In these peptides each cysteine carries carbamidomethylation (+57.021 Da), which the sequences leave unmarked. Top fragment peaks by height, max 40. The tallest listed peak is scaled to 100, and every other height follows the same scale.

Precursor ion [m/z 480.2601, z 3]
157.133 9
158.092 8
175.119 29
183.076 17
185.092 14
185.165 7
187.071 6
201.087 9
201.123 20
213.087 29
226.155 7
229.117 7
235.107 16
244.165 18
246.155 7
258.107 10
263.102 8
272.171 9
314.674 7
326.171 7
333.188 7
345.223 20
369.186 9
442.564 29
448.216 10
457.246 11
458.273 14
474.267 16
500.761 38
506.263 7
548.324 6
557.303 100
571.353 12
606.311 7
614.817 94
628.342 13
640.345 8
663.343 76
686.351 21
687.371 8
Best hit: IPDLSARPDEIGR - high, 99%
Formula: C61H103N19O21; Monoisotopic mass: 1437.7576 Da; Mass error: +0.6 ppm; From protein: histidine kinase (chvG, Q5LVJ0); Location: 310-322; Order taken from the database: A6-R7, P8-D9, I11-G12
Ion assignments: 557.303 -> y10++, 614.817 -> y11++, 663.343 -> y12++, 500.761 -> y9++, 175.119 -> y1+, 442.564 -> y12+++, 213.087 -> int(PD), 686.351 -> y6+, 201.123 -> int(LS), 345.223 -> y3+, 474.267 -> y4+, 185.092 -> int(PD-CO), 457.246 -> y8++, 369.186 -> int(RPD), 158.092 -> y1-NH3+, 640.345 -> int(PDLSAR), 326.171 -> b3+, 229.117 -> int(DL)

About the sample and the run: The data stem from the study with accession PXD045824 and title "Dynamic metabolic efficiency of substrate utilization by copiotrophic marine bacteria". Species listed for the study: Alteromonas macleodii and Ruegeria pomeroyi DSS-3. Protein extracts, tryptic digest; trap and C18 Reprosil-Gold nanoLC column, 190 min formic acid/acetonitrile gradient; Orbitrap Fusion, orbitrap MS1 at 240000 resolution, data-dependent ion-trap MS/MS, label-free. Experimental condition: strain: DSS-3; material: cells; medium: acetate. The peptides come from proteins digested with trypsin. The experiment used Orbitrap Fusion as its mass spectrometer.